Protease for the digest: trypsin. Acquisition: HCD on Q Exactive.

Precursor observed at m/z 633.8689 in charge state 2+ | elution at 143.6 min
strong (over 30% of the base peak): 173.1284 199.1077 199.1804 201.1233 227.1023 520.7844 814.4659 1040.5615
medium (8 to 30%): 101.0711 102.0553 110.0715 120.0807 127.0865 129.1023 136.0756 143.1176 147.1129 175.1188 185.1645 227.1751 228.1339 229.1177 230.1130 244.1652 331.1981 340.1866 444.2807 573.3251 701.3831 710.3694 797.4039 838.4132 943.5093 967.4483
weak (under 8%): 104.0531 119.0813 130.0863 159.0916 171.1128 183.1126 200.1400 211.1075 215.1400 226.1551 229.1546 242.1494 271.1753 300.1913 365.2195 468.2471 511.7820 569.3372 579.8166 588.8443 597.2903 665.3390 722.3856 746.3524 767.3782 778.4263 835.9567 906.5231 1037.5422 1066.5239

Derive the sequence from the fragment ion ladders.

For the precursor at m/z 633.8689 in charge state 2+, the neutral mass is 1265.723 Da.

The y-ion series, read from the C-terminus, with a start of 19.018 (water plus a proton):
y1 147.1129: +128.0951 = K
y2 244.1652: +97.0523 = P
y3 331.1981: +87.0329 = S
y4 444.2807: +113.0826 = L/I
y5 573.3251: +129.0444 = E
y6 701.3831: +128.0580 = Q
y7 814.4659: +113.0828 = L/I
y8 943.5093: +129.0434 = E
y9 1040.5615: +97.0522 = P
How far from the last y ion to MH+? 226.17 = a gap consistent with L/I + L/I

Partial sequence: [226.17 Da]PELQELSPK. Leu and Ile weigh the same, so both are written L.

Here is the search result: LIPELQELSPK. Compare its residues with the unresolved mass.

LI weighs 226.168, for the gap of 226.17.
The whole peptide comes to 1265.723 Da, against 1265.723 measured.

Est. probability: 0.99
Assigned peaks:
* 147.1129 = y1
* 244.1652 = y2
* 331.1981 = y3
* 444.2807 = y4
* 573.3251 = y5
* 701.3831 = y6
* 814.4659 = y7
* 943.5093 = y8
* 1040.5615 = y9
* 520.7844 = y9²⁺
* 227.1751 = b2
* 129.1023 = y1-H2O
* 130.0863 = y1-NH3
* 226.1551 = y2-H2O
* 511.7820 = y9-H2O²⁺
* 199.1804 = a2
* 340.1866 = internal IPE
* 468.2471 = internal PELQ
* 597.2903 = internal PELQE
* 710.3694 = internal PELQEL
* 101.0711 = imm. Q
* 102.0553 = imm. E
Probably co-isolated: SLVEAC[+57.0215]LEAFK (2+), giving b2 201.1233, b3 300.1913, y3 365.2195, y6 767.3782, y7 838.4132, y8 967.4483, y9 1066.5239